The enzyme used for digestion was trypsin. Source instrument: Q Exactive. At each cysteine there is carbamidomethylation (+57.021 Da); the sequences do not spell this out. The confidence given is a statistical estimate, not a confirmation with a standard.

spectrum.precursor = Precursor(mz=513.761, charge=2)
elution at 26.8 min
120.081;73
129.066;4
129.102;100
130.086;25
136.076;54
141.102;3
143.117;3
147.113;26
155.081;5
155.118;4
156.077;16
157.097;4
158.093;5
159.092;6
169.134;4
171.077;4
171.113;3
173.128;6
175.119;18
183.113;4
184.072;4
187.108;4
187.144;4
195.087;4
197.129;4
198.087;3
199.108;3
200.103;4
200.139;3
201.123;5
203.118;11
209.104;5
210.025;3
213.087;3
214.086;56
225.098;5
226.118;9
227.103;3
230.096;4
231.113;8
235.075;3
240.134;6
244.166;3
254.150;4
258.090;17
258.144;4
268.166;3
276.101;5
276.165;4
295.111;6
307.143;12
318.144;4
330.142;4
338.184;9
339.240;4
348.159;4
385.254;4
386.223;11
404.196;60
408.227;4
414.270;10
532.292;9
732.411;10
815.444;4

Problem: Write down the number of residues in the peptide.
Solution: Residues: 8.

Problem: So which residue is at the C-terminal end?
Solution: K, lysine.

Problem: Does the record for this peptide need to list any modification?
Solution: Yes. The peptide carries the following: oxidation on M2.

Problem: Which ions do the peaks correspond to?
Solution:
m/z 147.113: y1+ +K
m/z 307.143: y2+ +C
m/z 404.196: y3+ +P
m/z 532.292: y4+ +K
m/z 732.411: y6+ +SI
m/z 295.111: b2+ +FM(ox)
m/z 129.102: y1-H2O+
m/z 130.086: y1-NH3+
m/z 815.444: y7-CH4SO+
m/z 231.113: b2-CH4SO+
m/z 318.144: b3-CH4SO+
m/z 339.240: int. IKP
m/z 348.159: int. M(ox)SI
m/z 120.081: F immonium

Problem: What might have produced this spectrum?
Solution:
#1 FM(ox)SIKPCK 98%

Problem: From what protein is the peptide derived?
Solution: UvrABC system protein A (uvrA, Q73NZ0), residues 412 to 419.

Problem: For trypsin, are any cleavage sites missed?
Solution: No site was missed.